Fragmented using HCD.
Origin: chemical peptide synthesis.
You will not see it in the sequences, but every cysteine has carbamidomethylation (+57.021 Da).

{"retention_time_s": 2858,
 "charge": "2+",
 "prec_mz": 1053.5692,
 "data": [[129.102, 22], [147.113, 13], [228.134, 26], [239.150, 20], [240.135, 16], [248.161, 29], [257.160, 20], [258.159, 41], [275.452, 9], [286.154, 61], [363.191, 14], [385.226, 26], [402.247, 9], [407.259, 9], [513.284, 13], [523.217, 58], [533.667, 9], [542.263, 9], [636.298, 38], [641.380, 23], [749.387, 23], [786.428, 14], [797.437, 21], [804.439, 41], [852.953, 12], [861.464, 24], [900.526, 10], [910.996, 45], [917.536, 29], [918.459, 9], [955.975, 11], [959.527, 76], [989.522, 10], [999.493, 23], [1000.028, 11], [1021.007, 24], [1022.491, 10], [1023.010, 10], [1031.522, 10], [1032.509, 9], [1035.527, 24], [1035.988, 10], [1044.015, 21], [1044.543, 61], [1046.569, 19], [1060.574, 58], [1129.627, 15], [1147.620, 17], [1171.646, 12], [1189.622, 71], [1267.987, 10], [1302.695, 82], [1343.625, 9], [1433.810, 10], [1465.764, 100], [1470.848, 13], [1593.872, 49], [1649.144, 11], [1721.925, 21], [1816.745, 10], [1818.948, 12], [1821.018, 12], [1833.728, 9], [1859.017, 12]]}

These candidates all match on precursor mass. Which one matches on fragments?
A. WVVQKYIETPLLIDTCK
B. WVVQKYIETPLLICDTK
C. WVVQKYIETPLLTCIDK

WVVQKYIETPLLICDTK, labeled B. Looking at matched b and y ions, we get 24 for A, 26 for B and 23 for C.

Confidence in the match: confident, 98%
Fragment annotation: 129.102 y1-H2O+, 147.113 y1+, 228.134 internal VQ, 248.161 y2+, 257.160 internal QK, 258.159 a2+, 286.154 b2+, 363.191 y3+, 385.226 b3+, 513.284 b4+, 523.217 y4+, 636.298 y5+, 641.380 b5+, 749.387 y6+, 786.428 b6-H2O+, 797.437 y13++, 804.439 b6+, 852.953 y14-NH3++, 861.464 y14++, 910.996 y15++, 917.536 b7+, 959.527 y8+, 1046.569 b8+, 1060.574 y9+, 1147.620 b9+, 1189.622 y10+, 1302.695 y11+, 1465.764 y12+, 1470.848 b12+, 1593.872 y13+, 1721.925 y14+, 1821.018 y15+